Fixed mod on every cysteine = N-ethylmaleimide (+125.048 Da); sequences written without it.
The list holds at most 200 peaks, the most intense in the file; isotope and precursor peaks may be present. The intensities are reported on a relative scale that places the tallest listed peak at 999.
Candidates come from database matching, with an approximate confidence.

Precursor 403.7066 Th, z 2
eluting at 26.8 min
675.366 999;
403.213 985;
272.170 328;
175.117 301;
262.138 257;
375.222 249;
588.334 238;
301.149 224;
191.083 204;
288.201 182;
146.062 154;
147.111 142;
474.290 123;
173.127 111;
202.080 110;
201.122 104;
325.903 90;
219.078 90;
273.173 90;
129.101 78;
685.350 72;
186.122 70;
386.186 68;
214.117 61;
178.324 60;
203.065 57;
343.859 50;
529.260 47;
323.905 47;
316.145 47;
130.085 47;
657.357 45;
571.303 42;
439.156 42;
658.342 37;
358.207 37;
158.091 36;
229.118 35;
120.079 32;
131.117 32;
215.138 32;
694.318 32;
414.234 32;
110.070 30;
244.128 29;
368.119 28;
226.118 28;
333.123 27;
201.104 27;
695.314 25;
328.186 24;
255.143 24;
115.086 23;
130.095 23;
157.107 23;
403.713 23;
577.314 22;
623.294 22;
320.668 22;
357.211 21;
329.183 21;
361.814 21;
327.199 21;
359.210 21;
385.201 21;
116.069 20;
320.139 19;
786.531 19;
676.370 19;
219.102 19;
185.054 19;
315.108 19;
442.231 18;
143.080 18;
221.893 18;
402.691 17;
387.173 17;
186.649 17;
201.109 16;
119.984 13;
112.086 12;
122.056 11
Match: MSNVLDK [99%]
Formula: C33H59N9O12S
Error: -2.2 ppm
Cleavages seen: 6 of 6
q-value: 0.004
Measured neutral mass: 805.399 Da
Ions assigned:
- 147.111: y1
- 262.138: y2
- 375.222: y3
- 474.290: y4
- 588.334: y5
- 675.366: y6
- 219.078: b2
- 333.123: b3
- 129.101: y1-H2O
- 130.085: y1-NH3
- 244.128: y2-H2O
- 357.211: y3-H2O
- 571.303: y5-NH3
- 657.357: y6-H2O
- 658.342: y6-NH3
- 329.183: y6-H2O²⁺
- 315.108: b3-H2O
- 191.083: a2
- 186.122: int. NV-CO
- 201.122: int. LD-CO
- 202.080: int. SN
- 214.117: int. NV
- 229.118: int. LD
- 301.149: int. SNV
- 327.199: int. NVL
- 328.186: int. VLD
- 414.234: int. SNVL
- 442.231: int. NVLD
- 676.370: y6+i

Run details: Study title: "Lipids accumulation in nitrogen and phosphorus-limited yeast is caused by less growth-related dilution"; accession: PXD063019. Species in the dataset: Yarrowia lipolytica and Rhodotorula toruloides. The enzyme used for digestion was trypsin. Precursor fragmentation: HCD.